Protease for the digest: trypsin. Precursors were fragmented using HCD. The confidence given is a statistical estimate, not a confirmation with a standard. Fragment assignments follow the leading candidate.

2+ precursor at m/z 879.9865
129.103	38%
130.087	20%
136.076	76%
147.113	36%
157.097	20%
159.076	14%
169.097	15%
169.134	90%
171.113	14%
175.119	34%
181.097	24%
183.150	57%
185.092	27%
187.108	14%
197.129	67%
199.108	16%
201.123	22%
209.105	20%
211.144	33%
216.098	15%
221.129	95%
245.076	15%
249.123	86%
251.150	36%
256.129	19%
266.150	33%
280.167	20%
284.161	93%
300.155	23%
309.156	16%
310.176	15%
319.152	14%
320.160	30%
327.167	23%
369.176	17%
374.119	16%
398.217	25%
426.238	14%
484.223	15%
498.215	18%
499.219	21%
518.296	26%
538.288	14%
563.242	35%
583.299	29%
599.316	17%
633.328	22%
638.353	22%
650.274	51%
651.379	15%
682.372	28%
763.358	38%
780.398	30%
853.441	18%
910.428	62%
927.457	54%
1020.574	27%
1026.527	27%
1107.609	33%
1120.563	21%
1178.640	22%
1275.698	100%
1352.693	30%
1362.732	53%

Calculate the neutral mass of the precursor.
(m/z − 1.00728) × 2 = 1757.958 Da.

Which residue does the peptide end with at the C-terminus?
Lysine, K.

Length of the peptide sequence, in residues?
Residue count: 17.

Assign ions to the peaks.
147.113 → y1 +K
310.176 → y2 +Y
538.288 → y4 +DL
651.379 → y5 +L
1020.574 → y9
1107.609 → y10 +S
1178.640 → y11 +A
1275.698 → y12 +P
638.353 → y12²⁺
1362.732 → y13 +S
201.123 → b2 +LS
129.103 → y1-H2O
130.087 → y1-NH3
280.167 → b3-H2O
216.098 → internal ASG
256.129 → internal SPA
266.150 → internal SPV-H2O
284.161 → internal SPV
136.076 → immonium Y

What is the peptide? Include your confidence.
#1 LSPVSPASGALQLDLYK, probability 99%

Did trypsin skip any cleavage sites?
The peptide contains none.

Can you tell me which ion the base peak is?
The peak at m/z 1275.698 comes from y12, that is, the last 12 residues (PASGALQLDLYK), charge 1+.